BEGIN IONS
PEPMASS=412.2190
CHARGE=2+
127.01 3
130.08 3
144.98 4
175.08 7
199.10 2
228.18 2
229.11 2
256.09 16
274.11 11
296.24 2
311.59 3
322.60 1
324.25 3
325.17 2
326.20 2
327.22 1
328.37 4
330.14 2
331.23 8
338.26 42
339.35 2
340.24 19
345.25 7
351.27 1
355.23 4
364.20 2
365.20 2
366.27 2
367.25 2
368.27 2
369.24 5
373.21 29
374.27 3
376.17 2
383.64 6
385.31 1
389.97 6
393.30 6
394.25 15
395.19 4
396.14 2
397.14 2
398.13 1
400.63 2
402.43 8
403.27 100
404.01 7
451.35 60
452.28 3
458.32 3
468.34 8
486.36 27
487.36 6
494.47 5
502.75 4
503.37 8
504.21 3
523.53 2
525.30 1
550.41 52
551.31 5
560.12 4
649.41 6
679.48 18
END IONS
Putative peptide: EGSYLVR
Match probability: 30%
Also possible: SSFVVER, 5%
Neutral mass: 822.423 Da
Marked peaks (best match):
ion	m/z
y1	175.08
y4	550.41
b6	649.41
b3-H2O	256.09
b3 or y2	274.11
prec-H2O^2	403.27
y4+i	551.31

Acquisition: Sample organism: Mus musculus. The peptides result from digestion with trypsin. MS/MS acquired on LTQ Orbitrap. Fragment masses are of low resolution, good to about 0.5 m/z.